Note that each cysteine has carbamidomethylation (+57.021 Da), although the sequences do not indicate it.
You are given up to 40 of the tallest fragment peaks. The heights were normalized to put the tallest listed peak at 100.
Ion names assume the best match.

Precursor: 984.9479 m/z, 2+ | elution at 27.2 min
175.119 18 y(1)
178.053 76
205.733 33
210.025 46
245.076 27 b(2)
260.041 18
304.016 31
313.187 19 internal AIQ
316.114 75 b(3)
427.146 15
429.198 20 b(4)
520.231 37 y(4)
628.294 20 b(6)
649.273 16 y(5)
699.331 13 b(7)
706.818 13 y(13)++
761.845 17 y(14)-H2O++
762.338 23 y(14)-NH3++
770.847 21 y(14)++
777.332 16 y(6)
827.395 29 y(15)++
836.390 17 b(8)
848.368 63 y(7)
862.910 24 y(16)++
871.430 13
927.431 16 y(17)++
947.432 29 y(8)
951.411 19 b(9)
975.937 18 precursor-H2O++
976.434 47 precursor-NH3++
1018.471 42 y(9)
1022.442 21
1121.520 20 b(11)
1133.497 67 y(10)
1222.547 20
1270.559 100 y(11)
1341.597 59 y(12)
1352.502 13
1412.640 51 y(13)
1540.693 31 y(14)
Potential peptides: {"N[Deamidated]EAIQAAHDAVAQEGQCR": "99%"}
Molecular formula: C78H125N27O31S
Monoisotopic mass: 1967.8756 Da
Precursor mass error: +2.9 ppm
Bonds covered: 15 of 17
From protein: Ubiquitin carboxyl-terminal hydrolase isozyme L1 (UCHL1, P09936)
Residues: 136-153
Protein's organism: Homo sapiens
Observed mass: 1967.881 Da
Stretches of unproven order: G15-C17

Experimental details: The sample derives from Homo sapiens. Single-cell label-free proteomics compared human oocytes at the germinal vesicle (immature) stage with metaphase II oocytes matured in vitro or in vivo, to describe protein changes during maturation and heterogeneity of in vitro matured oocytes. Several oocytes were often taken from the same donor. Sample conditions: material: oocyte (single cell); time: germinal vesicle stage; treatment: none (immature). Peptides were produced with trypsin as the protease. Instrument used: Q Exactive HF. Fragmentation used: HCD.